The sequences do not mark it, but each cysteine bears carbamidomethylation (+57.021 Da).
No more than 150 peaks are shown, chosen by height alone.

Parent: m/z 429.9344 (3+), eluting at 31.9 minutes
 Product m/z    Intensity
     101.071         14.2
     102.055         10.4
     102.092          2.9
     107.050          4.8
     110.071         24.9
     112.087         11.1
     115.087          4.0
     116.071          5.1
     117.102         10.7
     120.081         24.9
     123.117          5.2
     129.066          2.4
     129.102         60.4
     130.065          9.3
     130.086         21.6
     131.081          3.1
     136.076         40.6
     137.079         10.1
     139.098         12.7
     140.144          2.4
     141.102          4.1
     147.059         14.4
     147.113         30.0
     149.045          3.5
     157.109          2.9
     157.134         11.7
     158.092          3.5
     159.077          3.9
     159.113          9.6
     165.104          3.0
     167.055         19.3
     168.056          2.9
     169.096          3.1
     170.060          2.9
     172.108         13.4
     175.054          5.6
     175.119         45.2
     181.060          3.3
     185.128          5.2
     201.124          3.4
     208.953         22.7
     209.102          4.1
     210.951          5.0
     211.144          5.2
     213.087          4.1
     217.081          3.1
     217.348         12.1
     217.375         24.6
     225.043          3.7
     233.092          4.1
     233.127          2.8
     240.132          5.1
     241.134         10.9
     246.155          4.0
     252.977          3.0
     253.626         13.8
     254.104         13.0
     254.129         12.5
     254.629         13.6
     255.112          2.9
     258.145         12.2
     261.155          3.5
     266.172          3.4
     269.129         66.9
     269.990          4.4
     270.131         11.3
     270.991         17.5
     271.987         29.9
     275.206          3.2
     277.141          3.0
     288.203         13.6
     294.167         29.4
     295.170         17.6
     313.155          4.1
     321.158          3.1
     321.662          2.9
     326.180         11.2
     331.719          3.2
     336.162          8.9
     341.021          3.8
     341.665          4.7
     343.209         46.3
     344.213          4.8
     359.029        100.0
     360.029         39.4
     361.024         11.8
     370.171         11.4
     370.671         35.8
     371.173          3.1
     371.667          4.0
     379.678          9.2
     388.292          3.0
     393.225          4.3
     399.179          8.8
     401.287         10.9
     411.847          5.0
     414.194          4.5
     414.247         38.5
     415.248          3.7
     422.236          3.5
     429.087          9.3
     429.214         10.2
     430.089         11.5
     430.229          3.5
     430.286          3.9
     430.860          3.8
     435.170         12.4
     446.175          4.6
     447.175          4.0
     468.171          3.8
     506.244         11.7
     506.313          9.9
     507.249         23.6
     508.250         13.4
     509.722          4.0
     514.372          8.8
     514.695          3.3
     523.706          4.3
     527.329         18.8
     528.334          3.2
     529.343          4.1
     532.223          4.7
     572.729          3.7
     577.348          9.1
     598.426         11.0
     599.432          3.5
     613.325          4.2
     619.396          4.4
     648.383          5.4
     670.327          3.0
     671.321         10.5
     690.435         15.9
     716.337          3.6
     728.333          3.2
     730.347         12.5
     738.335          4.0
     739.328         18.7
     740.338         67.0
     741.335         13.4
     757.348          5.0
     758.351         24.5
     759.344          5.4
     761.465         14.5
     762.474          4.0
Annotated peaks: y1 at 175.119; y2 at 246.155; y3 at 343.209; y3 2+ at 172.108; y4 at 414.247; y5 at 527.329; b2 at 185.128; b4 at 393.225; b5 at 506.313; b6 at 619.396; b7 at 690.435; b8 at 761.465; y1-H2O at 157.109; y1-NH3 at 158.092; y3-NH3 at 326.180; a2 at 157.134; H immonium at 110.071; R-NH3 immonium at 112.087; y3 isotope at 344.213; y4 isotope at 415.248; y5 isotope at 528.334; b8 isotope at 762.474
Best candidate: LAHALLAALAPAR 0.99
Modifications: none | Molecular formula: C59H102N18O14 | Calculated mass: 1286.7823 Da | Protein: Sonic hedgehog protein (SHH, Q15465) | Organism: Homo sapiens | Neutral mass: 1286.781 Da | Residues whose order the peaks leave open: L1-A2, H3-A4

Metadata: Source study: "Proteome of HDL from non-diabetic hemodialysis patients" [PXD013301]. The sample is from Homo sapiens. Sample conditions: material: HDL from plasma; clinical group: hemodialysis, non-diabetic. Digestion: trypsin. Acquired on Q Exactive.